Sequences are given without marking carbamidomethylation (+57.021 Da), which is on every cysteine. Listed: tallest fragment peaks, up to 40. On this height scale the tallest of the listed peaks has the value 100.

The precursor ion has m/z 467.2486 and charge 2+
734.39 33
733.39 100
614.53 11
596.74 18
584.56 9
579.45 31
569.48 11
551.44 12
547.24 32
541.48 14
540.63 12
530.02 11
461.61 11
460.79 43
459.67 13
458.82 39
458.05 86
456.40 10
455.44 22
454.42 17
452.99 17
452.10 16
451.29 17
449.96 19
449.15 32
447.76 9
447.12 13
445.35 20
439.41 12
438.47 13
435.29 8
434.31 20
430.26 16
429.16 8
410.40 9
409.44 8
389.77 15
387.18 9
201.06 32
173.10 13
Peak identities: y4 (434.31); y5 (547.24); y7 (733.39); b2 (201.06); b4 (387.18); a2 (173.10); precursor-18(2+) (458.05); y7 iso1 (734.39)
Best hit: AEGEISLSK - medium, 75%
Neutral mass: 932.483 Da

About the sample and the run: Conditions of this sample: run type: standard; material: synthetic tryptic peptide pool. Fragment spectra were generated by CID and measured on Orbitrap Fusion ETD. The fragment scans are low resolution (about ±0.5 m/z). Origin: chemical peptide synthesis.